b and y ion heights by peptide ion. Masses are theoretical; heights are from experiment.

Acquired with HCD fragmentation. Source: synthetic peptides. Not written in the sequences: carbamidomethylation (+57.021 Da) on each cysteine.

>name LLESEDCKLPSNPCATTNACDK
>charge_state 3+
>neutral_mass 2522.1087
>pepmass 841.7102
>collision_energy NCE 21
mz	Height	Annotation
147.113	1	y1
227.175	29	b2
262.140	2	y2
356.218	14	b3
422.170	3	y3
443.250	4	b4
493.208	3	y4
544.768	2	b9(2+)
569.237	100	y10(2+)
572.293	4	b5
593.295	2	b10(2+)
607.250	4	y5
626.258	10	y11(2+)
636.811	3	b11(2+)
687.320	4	b6
693.832	12	b12(2+)
708.298	7	y6
718.301	40	y13(2+)
742.359	3	b13(2+)
774.843	4	y14(2+)
809.346	16	y7
822.374	4	b14(2+)
838.890	6	y15(2+)
847.350	2	b7
857.892	4	b15(2+)
880.383	13	y8
908.416	2	b16(2+)
918.906	9	y16(2+)
975.445	5	b8
976.419	20	y17(2+)
1040.414	6	y9
1040.940	8	y18(2+)
1051.480	1	b19(2+)
1084.456	28	y19(2+)
1088.529	20	b9
1137.466	31	y10
1148.978	28	y20(2+)
1205.520	3	y21(2+)
1251.509	1	y11
1272.614	3	b11
1338.541	1	y12
1386.657	16	b12
1435.594	4	y13
$$$$

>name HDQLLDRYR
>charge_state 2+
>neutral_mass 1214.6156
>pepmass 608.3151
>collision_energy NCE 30
mz	Height	Annotation
175.119	18	y1
253.093	24	b2
338.182	8	y2
381.152	8	b3
482.272	100	y7(2+)
494.283	31	y3
539.786	9	y8(2+)
722.347	24	b6
963.537	4	y7
$$$$

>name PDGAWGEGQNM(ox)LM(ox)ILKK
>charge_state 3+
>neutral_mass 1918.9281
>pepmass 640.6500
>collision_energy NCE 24
mz	Height	Annotation
147.113	38	y1
213.087	45	b2
270.108	23	b3
275.208	14	y2
341.146	44	b4
511.790	17	y8(2+)
527.225	29	b5
604.331	35	y10(2+)
668.852	13	y11(2+)
697.363	81	y12(2+)
713.289	19	b7
790.402	100	y13(2+)
825.921	16	y14(2+)
854.431	100	y15(2+)
911.945	73	y16(2+)
$$$$

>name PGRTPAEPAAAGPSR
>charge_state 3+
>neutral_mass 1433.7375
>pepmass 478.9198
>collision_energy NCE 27
mz	Height	Annotation
155.081	3	b2
175.119	2	y1
180.106	2	y3(2+)
208.616	1	y4(2+)
244.135	2	y5(2+)
279.653	3	y6(2+)
290.664	9	b6(2+)
355.185	55	b7(2+)
359.204	10	y3
363.698	100	y8(2+)
403.711	44	b8(2+)
412.230	2	b4
416.225	45	y4
428.220	1	y9(2+)
439.230	44	b9(2+)
474.749	39	b10(2+)
487.262	46	y5
510.267	12	b11(2+)
538.778	4	b12(2+)
558.299	50	y6
580.320	12	b6
629.337	22	y7
669.350	3	y14(2+)
709.363	72	b7
726.389	35	y8
877.453	6	b9
948.490	2	b10
$$$$

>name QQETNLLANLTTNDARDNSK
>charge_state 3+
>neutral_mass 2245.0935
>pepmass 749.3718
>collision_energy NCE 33
mz	Height	Annotation
147.113	58	y1
257.124	14	b2
348.188	13	y3
510.739	20	y9(2+)
561.263	39	y10(2+)
617.805	18	y11(2+)
674.826	38	y12(2+)
690.353	47	y6
710.345	97	y13(2+)
766.887	76	y14(2+)
805.380	21	y7
823.429	29	y15(2+)
880.450	55	y16(2+)
919.423	43	y8
930.974	19	y17(2+)
995.495	38	y18(2+)
1020.470	67	y9
1121.518	100	y10
1234.602	22	y11
1419.682	36	y13
$$$$

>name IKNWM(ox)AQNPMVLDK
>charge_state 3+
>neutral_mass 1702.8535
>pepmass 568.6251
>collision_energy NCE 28
mz	Height	Annotation
147.113	11	y1
242.186	12	b2
262.140	11	y2
303.170	4	y5(2+)
345.176	6	b5(2+)
351.696	53	y6(2+)
356.229	4	b3
375.224	16	y3
380.694	7	b6(2+)
408.718	6	y7(2+)
444.723	9	b7(2+)
472.747	2	y8(2+)
474.292	21	y4
501.745	19	b8(2+)
542.309	6	b4
550.271	5	b9(2+)
605.333	12	y5
665.326	2	b11(2+)
689.344	9	b5
702.385	100	y6
760.381	11	b6
779.381	5	b13(2+)
795.892	12	y13(2+)
816.428	37	y7
888.440	9	b7
944.487	3	y8
1002.483	13	b8
1015.524	5	y9
$$$$

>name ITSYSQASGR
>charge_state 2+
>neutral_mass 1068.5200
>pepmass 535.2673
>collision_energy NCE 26
mz	Height	Annotation
175.119	1	y1
215.139	37	b2
232.140	3	y2
259.638	1	y5(2+)
302.171	2	b3
303.154	1	y6(2+)
319.172	7	y3
384.685	3	y7(2+)
390.210	12	y4
428.201	5	y8(2+)
465.234	1	b4
478.725	9	y9(2+)
518.268	13	y5
552.266	1	b5
605.300	39	y6
680.325	1	b6
751.362	1	b7
768.363	21	y7
838.394	2	b8
855.396	100	y8
956.443	29	y9
$$$$

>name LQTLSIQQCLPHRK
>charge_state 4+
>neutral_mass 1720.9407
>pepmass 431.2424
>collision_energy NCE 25
mz	Height	Annotation
147.113	15	y1
242.150	37	b2
269.166	8	y4(2+)
303.214	8	y2
325.708	7	y5(2+)
343.198	20	b3
356.191	4	y8(3+)
393.885	4	y9(3+)
405.724	21	y6(2+)
440.273	5	y3
456.282	5	b4
469.753	52	y7(2+)
533.782	100	y8(2+)
537.326	70	y4
543.314	38	b5
590.324	31	y9(2+)
633.840	22	y10(2+)
650.410	8	y5
656.398	2	b6
690.382	4	y11(2+)
810.440	11	y6
$$$$

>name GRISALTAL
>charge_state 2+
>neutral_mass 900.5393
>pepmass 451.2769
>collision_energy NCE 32
mz	Height	Annotation
132.102	100	y1
203.139	65	y2
214.130	7	b2
299.687	3	b6(2+)
304.187	6	y3
327.214	14	b3
350.211	9	b7(2+)
414.246	6	b4
485.283	58	b5
598.367	79	b6
699.415	100	b7
770.452	69	b8
$$$$

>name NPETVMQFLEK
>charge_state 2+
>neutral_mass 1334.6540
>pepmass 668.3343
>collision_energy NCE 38
mz	Height	Annotation
147.113	91	y1
212.103	48	b2
276.155	38	y2
341.146	25	b3
389.239	47	y3
442.193	11	b4
536.308	73	y4
541.262	5	b5
611.313	8	y10(2+)
664.366	32	y5
672.302	4	b6
795.407	100	y6
894.475	33	y7
995.523	44	y8
1124.566	30	y9
1221.618	5	y10
$$$$

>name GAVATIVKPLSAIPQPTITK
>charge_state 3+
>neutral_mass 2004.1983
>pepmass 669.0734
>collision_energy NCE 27
mz	Height	Annotation
129.066	2	b2
147.113	4	y1
228.134	16	b3
248.160	2	y2
299.171	7	b4
392.732	43	y7(2+)
400.219	3	b5
449.274	3	y8(2+)
513.303	6	b6
554.840	2	b12(2+)
559.345	25	y5
611.382	2	b13(2+)
612.372	5	b7
633.377	3	y12(2+)
697.424	5	y13(2+)
746.958	7	y14(2+)
784.456	100	y7
803.501	4	y15(2+)
854.024	14	y16(2+)
889.543	9	y17(2+)
1108.672	24	b12
1221.757	9	b13
1265.746	7	y12
$$$$

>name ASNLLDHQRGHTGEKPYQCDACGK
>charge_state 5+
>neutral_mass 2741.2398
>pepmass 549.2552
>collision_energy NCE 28
mz	Height	Annotation
147.113	11	y1
159.076	97	b2
204.134	15	y2
273.119	23	b3
364.165	13	y3
386.203	13	b4
435.202	29	y4
615.310	11	b11(2+)
706.800	12	y12(2+)
710.318	57	y18(3+)
748.660	66	y19(3+)
757.324	21	y13(2+)
786.355	100	y20(3+)
824.050	12	y21(3+)
1098.434	7	y9
$$$$

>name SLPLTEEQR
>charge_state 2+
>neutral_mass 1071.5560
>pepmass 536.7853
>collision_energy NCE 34
mz	Height	Annotation
175.119	4	y1
201.123	8	b2
298.176	2	b3
303.178	13	y2
388.201	1	y6(2+)
432.220	8	y3
436.727	66	y7(2+)
561.263	13	y4
662.310	100	y5
775.394	41	y6
872.447	69	y7
$$$$

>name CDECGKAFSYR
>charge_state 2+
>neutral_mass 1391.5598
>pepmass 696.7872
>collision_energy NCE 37
mz	Height	Annotation
175.119	43	y1
276.065	67	b2
338.182	14	y2
405.107	42	b3
414.722	4	y7(2+)
425.214	33	y3
494.737	16	y8(2+)
572.283	46	y4
643.320	100	y5
771.415	27	y6
828.436	74	y7
988.467	64	y8
1117.510	37	y9
1232.536	10	y10
$$$$